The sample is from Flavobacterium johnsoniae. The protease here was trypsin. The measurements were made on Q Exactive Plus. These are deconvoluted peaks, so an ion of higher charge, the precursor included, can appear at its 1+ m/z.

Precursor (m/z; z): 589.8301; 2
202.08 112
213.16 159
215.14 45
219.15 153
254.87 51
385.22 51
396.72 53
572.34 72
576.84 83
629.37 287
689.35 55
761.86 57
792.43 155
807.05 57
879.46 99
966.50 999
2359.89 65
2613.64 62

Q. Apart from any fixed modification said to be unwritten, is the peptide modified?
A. No, none.

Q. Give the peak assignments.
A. 213.16 [b2]; 385.22 [y3-NH3]; 396.72 [y7^2]; 629.37 [y6]; 792.43 [y7]; 879.46 [y8]; 966.50 [y9]

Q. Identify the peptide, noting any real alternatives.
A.
  VLSSYGGLINR | 0.99

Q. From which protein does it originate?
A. Iron complex outermembrane recepter protein (SAMN05444388_11291, A0A1M5TY00), residues 232 to 242.

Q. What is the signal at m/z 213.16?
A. For m/z 213.16, the assignment is b2: the first 2 residues (VL), charge 1+.